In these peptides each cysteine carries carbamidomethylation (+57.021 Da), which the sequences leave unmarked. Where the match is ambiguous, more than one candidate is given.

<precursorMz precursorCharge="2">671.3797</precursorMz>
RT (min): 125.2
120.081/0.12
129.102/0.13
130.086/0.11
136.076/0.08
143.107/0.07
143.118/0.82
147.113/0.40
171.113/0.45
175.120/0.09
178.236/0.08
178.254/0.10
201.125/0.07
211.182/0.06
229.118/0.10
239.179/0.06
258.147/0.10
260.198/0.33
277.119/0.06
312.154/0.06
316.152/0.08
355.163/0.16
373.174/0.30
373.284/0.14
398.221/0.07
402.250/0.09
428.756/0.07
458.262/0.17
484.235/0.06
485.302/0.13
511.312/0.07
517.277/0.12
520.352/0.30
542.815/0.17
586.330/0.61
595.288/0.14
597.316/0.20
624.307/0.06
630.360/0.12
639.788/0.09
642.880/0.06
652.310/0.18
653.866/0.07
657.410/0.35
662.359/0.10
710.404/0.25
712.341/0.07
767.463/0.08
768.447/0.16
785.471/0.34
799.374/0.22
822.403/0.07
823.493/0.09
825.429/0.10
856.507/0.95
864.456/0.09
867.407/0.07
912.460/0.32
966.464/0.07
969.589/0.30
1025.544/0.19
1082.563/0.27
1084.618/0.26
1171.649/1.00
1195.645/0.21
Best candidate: GISDLAQHFLLK
Chance of being right: 0.99
Modifications: none
Elemental formula: C62H100N16O17
Calculated mass: 1340.7452 Da
Precursor mass error: -0.3 ppm
Share of listed intensity explained: 71%
Taxon: Caenorhabditis elegans
Assignments: 120.081 [imm(F)], 129.102 [y1-18], 130.086 [y1-17], 143.118 [a2], 147.113 [y1], 171.113 [b2], 201.125 [int(IS)], 229.118 [int(DL)], 258.147 [b3], 260.198 [y2], 316.152 [int(ISD)], 355.163 [b4-18], 373.174 [b4], 373.284 [y3], 398.221 [int(HFL)], 428.756 [y7^2+], 484.235 [int(AQHF)], 485.302 [y8^2+], 520.352 [y4], 542.815 [y9^2+], 586.330 [y10^2+], 642.880 [y11^2+], 657.410 [y5], 768.447 [y6-17], 785.471 [y6], 822.403 [b8], 856.507 [y7], 969.589 [y8], 1082.563 [b10], 1084.618 [y9], 1171.649 [y10], 1195.645 [b11]

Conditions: The sample was prepared from Caenorhabditis elegans. Sample conditions: material: whole body; genotype: wild type; treatment: Escherichia coli OP50 (control); time: 12 h post L4 (young adult); medium: peptone-free medium plates. Digestion: trypsin. Fragment spectra were generated by HCD and measured on Orbitrap Fusion Lumos.